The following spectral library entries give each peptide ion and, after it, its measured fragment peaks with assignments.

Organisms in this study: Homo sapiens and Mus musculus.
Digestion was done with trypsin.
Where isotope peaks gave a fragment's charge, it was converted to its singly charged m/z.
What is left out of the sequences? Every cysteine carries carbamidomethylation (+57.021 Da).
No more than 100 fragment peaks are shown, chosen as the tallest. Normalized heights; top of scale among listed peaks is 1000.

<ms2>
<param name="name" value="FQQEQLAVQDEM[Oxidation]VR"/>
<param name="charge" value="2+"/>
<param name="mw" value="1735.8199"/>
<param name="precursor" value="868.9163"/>
<Mz>101.071 120.080 123.080 127.086 129.102 136.074 159.091 165.101 175.118 178.052 200.100 229.091 249.158 257.123 258.105 258.158 262.148 276.133 286.153 301.126 311.124 347.168 369.139 375.231 386.163 400.194 404.190 443.919 445.249 445.736 497.189 498.195 510.281 514.230 533.229 550.259 553.257 563.846 590.320 621.258 623.273 626.247 641.282 653.328 661.289 665.288 667.293 677.354 679.693 710.866 716.346 722.332 722.845 724.854 729.349 731.343 737.361 745.372 748.389 774.373 775.366 776.329 793.345 809.369 817.880 823.367 828.411 860.401 876.447 883.318 889.013 892.411 894.402 899.446 944.473 963.451 965.437 989.529 1012.518 1076.545 1163.603 1177.520 1184.505 1187.549 1198.695 1202.566 1204.585 1220.609 1269.634 1333.611 1334.652 1335.636 1398.660 1431.664 1432.641 1444.672 1448.707 1461.672 1715.829 1732.878</Mz>
<intensity>55 114 37 82 47 36 46 85 91 19 13 21 53 21 88 67 61 164 128 21 41 14 57 14 69 20 87 59 59 56 14 14 15 18 66 55 18 16 74 17 12 14 14 13 60 69 20 103 17 18 15 44 35 14 35 51 12 17 191 35 43 12 260 17 36 39 44 39 171 30 57 203 16 62 16 309 20 88 19 322 62 17 15 18 52 13 140 149 13 55 134 71 13 15 17 21 84 86 106 1000</intensity>
<assignment>"Q immonium" "F immonium" "" "" "" "" "" "" "y(1)" "" "" "" "" "" "" "" "" "b(2)" "" "" "" "" "" "" "internal QQE" "" "b(3)" "" "" "" "" "" "" "" "b(4)" "y(4)" "" "" "" "" "" "" "" "" "b(5)" "y(5)" "" "" "" "" "" "y(12)-H2O^2" "y(12)-NH3^2" "" "y(6)-CH4SO" "y(12)^2" "" "" "" "b(6)" "" "y(6)-NH3" "y(6)" "" "" "" "y(7)-CH4SO" "prec-NH3^2" "" "" "" "y(7)" "" "y(8)-CH4SO" "b(8)" "y(8)" "" "" "" "y(9)" "" "" "" "b(10)" "" "" "y(10)" "" "y(11)-CH4SO" "y(11)" "" "" "" "" "" "y(12)-NH3" "" "y(12)" "" ""</assignment>
</ms2>
Match probability: 99%

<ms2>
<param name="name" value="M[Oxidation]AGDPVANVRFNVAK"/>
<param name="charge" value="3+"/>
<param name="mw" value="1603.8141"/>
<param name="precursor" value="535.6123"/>
<Mz>101.060 101.071 102.055 110.071 120.080 123.080 127.086 129.102 130.086 136.075 139.075 143.080 143.117 147.112 155.081 157.133 169.132 171.112 173.092 173.127 175.118 185.128 185.164 191.084 197.127 201.123 215.139 218.084 218.149 219.080 221.077 239.087 240.134 242.184 248.159 251.126 265.104 267.119 271.115 277.112 279.120 287.087 290.160 291.118 295.113 307.113 309.129 337.124 337.161 339.139 405.570 443.916 445.119 445.839 445.917 446.247 446.758 477.276 495.247 519.319 528.311 529.600 548.308 576.291 601.338 613.316 630.281 632.362 641.348 648.339 665.358 665.868 686.352 690.351 695.370 697.859 713.877 716.360 730.401 744.428 810.454 815.467 825.490 886.505 922.429 1018.570 1018.583 1072.644 1117.638 1214.692 1231.641 1333.745 1383.794 1386.739 1406.624 1457.775 1467.764 1540.812 1601.891 1615.802</Mz>
<intensity>58 56 85 87 218 24 60 506 109 96 20 21 69 200 57 72 50 19 25 206 72 72 31 145 22 66 20 28 77 98 84 21 20 23 56 68 236 103 280 59 57 97 95 245 605 69 83 95 24 131 27 76 22 22 22 32 24 19 30 24 19 19 20 28 26 25 24 20 21 26 60 25 25 19 22 23 20 52 21 67 26 24 29 25 21 101 31 1000 97 729 48 219 210 276 141 85 428 441 176 80</intensity>
<assignment>"" "" "" "" "F immonium" "" "" "y(1)-H2O" "y(1)-NH3" "" "" "" "" "y(1)" "b(2)-CH4SO" "" "" "" "" "" "" "" "" "a(2)" "" "y(2)-NH3" "" "" "y(2)" "b(2)" "" "" "" "" "" "" "" "" "" "" "" "" "" "" "" "" "" "" "" "" "" "" "" "" "" "" "" "" "" "" "" "prec-H2O^3" "" "" "" "" "" "" "" "" "y(12)^2" "" "" "" "" "" "" "" "" "" "" "" "" "" "" "" "y(9)" "" "y(10)" "y(11)" "" "" "" "y(13)" "" "y(14)" "" "" "" ""</assignment>
</ms2>
Match probability: 99%